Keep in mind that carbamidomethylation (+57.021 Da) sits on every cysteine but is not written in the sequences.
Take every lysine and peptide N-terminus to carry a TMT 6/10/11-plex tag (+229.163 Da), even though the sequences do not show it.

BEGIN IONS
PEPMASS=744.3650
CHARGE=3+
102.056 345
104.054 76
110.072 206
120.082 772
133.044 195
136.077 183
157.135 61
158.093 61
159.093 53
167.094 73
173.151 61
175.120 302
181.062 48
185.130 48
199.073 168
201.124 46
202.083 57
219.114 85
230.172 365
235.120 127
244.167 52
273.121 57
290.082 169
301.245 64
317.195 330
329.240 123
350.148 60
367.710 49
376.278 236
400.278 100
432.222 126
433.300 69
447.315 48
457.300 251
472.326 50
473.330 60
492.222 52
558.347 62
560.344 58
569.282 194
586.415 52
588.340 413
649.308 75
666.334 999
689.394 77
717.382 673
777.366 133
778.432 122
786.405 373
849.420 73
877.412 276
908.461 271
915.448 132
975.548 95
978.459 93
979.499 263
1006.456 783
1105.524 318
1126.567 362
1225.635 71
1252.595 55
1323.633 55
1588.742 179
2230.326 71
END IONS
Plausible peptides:
1) VAGMECEVFALEPHDAAR 0.99
Theoretical neutral mass: 2230.0714 Da | Precursor error: +0.8 ppm | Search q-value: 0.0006 | Species: Cupriavidus necator | Residues whose order the peaks leave open: L11-E12
Annotation: 175.120 = y1, 317.195 = y3, 432.222 = y4, 569.282 = y5, 666.334 = y6, 908.461 = y8, 979.499 = y9, 1126.567 = y10, 1225.635 = y11, 329.240 = b1, 400.278 = b2, 457.300 = b3, 588.340 = b4, 717.382 = b5, 877.412 = b6, 1006.456 = b7, 1105.524 = b8, 1252.595 = b9, 1323.633 = b10, 158.093 = y1-NH3, 649.308 = y6-NH3, 777.366 = y7-H2O, 301.245 = a1, 560.344 = a4, 849.420 = a6, 978.459 = a7, 157.135 = internal AL-CO, 185.130 = internal AL, 219.114 = internal FA, 235.120 = internal PH, 290.082 = internal EC, 350.148 = internal PHD, 492.222 = internal PHDAA, 102.056 = E immonium, 104.054 = M immonium, 110.072 = H immonium, 120.082 = F immonium, 133.044 = C(cam) immonium, 230.172 = cleaved tag

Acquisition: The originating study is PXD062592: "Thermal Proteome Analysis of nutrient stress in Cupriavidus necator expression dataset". Species of origin: Cupriavidus necator H16. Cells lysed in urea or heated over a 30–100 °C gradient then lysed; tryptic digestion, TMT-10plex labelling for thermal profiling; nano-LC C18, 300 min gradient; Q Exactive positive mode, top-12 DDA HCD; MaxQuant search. Sample conditions: strain: H16; material: cells. Digestion protease: trypsin. Spectra were acquired on Q Exactive. Note that fragments of known charge are reported as if singly charged.